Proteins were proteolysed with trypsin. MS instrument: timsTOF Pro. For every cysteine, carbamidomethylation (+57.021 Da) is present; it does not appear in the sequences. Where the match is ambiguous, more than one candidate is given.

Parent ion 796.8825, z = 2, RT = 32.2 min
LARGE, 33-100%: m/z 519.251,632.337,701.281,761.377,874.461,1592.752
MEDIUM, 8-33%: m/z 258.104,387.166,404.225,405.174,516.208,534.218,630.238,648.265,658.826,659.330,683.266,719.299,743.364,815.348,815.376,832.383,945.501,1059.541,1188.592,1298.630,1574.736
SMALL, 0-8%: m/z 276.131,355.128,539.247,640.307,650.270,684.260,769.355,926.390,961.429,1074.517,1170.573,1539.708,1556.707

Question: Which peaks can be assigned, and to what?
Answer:
  387.166 b3-H2O
  404.225 y3
  405.174 b3
  516.208 b4-H2O
  519.251 y4
  534.218 b4
  632.337 y5
  648.265 b5
  658.826 y11++
  701.281 b6-H2O
  719.299 b6
  743.364 y6-H2O
  761.377 y6
  815.348 b7-NH3
  832.383 b7
  874.461 y7
  945.501 y8
  961.429 b8
  1059.541 y9
  1074.517 b9
  1170.573 y10-H2O
  1188.592 y10
  1298.630 y11-H2O
  1592.752 precursor

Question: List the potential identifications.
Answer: EFQENALEIDQTR
Estimated probability: 99%

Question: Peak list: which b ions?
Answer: b3, b4, b5, b6, b7, b8 and b9.

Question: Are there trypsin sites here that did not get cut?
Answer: No site was missed.